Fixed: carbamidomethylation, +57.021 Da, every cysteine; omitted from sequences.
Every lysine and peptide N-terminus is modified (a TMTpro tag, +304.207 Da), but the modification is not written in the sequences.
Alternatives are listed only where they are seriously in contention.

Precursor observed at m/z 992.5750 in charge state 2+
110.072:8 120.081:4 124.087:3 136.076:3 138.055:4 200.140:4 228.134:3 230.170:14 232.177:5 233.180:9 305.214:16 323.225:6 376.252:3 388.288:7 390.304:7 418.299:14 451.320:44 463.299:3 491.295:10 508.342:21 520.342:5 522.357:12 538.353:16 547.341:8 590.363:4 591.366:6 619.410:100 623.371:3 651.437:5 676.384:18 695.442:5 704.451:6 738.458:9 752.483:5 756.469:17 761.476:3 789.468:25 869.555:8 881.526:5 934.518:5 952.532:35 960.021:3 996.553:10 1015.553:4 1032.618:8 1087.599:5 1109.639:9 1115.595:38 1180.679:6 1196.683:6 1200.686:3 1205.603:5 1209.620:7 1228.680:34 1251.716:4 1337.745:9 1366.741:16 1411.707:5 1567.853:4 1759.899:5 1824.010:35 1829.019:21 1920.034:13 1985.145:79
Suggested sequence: IEELYYLHPAK (prob. 99%)
PTMs: only the fixed ones | Precursor mass error: +1.4 ppm | Cleavages seen: 10 of 10 | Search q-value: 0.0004 | Organism: Python bivittatus | Observed mass: 1983.135 Da | Residues the ladder does not order: none
Fragment assignments:
mz,ion
451.320,y1
522.357,y2
619.410,y3
756.469,y4
869.555,y5
1032.618,y6
418.299,b1
547.341,b2
676.384,b3
789.468,b4
952.532,b5
1115.595,b6
1228.680,b7
738.458,y4-H2O
934.518,b5-H2O
390.304,a1
761.476,a4
1087.599,a6
1200.686,a7
110.072,H immonium
136.076,Y immonium
305.214,cleaved tag

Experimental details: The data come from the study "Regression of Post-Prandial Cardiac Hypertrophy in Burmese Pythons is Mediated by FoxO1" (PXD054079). Organism(s): Python bivittatus. Recorded for this sample: material: heart ventricle tissue; mixed: pooled feeding timepoints (TMT multiplex). Protease used: trypsin. Tandem mass spectra were obtained on Q Exactive HF-X. Multiply charged fragments may be listed at their singly charged m/z, since the data were charge-deconvoluted.